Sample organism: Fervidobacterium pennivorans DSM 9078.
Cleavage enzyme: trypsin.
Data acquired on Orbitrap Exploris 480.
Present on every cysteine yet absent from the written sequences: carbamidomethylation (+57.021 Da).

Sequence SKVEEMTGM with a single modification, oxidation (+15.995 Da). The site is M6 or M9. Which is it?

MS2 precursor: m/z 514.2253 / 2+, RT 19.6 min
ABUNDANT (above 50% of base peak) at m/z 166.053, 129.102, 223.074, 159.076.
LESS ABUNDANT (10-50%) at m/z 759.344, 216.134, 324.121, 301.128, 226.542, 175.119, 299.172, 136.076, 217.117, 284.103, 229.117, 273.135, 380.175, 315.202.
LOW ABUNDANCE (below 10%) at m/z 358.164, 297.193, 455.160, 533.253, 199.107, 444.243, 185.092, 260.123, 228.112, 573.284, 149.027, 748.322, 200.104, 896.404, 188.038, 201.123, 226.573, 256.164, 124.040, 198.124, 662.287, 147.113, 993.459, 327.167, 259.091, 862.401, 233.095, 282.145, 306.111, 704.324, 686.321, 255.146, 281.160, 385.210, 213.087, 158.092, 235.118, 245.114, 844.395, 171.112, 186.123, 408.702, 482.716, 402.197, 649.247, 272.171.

Take y(1) at 166.053, y(2) at 223.074 and y(3) at 324.121: this evidence fits M9 and not M6. The modification is placed on M9, which gives SKVEEMTGM(ox).

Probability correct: 99%
Peak annotations: y(2)-CH4SO = 159.076, y(1) = 166.053, b(2)-H2O = 198.124, b(2)-NH3 = 199.107, b(2) = 216.134, y(2) = 223.074, y(3)-CH4SO = 260.123, b(3)-H2O = 297.193, y(3)-H2O = 306.111, b(3) = 315.202, y(3) = 324.121, b(4) = 444.243, y(4) = 455.160, b(5) = 573.284, y(6)-CH4SO = 649.247, b(6)-H2O = 686.321, b(6) = 704.324, b(8)-H2O = 844.395, b(8) = 862.401